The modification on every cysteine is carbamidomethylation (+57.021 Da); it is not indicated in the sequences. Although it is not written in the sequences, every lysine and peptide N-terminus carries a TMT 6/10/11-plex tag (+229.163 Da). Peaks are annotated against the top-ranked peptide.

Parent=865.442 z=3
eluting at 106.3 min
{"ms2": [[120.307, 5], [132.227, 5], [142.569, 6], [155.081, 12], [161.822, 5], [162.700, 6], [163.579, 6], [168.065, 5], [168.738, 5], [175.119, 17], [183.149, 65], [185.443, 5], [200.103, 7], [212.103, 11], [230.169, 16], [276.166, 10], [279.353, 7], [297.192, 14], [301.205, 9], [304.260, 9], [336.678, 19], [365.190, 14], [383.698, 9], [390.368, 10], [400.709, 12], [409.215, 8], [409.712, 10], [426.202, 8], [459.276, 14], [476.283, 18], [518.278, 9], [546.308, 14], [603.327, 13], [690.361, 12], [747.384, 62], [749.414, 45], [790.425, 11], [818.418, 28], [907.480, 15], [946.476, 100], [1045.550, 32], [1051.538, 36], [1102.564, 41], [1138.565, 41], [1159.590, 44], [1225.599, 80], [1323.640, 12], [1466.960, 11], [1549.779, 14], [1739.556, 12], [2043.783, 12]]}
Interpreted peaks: 175.119: y1 +R, 276.166: y2 +T, 476.283: y4 +TV, 749.414: y7 +SSV, 907.480: y9 +SA, 1051.538: y11 +GS, 1138.565: y12 +S, 1225.599: y13 +S, 1549.779: y17, 301.205: b1 +A, 459.276: b3 +SA, 546.308: b4 +S, 603.327: b5 +G, 690.361: b6 +S, 747.384: b7 +G, 818.418: b8 +A, 946.476: b9 +Q, 1045.550: b10 +V, 1102.564: b11 +G, 1159.590: b12 +G, 790.425: a8, 155.081: internal GP, 200.103: internal AQ, 212.103: internal GGP, 230.169: tag ion
ID: ASASGSGAQVGGPISSGSSASSVTVTR 99%
Molecular formula: C102[13C]4H181N32[15N]O42; Theoretical neutral mass: 2593.3146 Da; Organism: Homo sapiens; Neutral mass: 2593.304 Da; Stretches of unproven order: S2-A3, P13-I14, G17-S18, S19-A20, S21-V23, T24-V25

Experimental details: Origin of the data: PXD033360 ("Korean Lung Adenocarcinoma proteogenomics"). The sample was obtained from Homo sapiens. Protein cleavage by trypsin. Instrument: Q Exactive, HCD.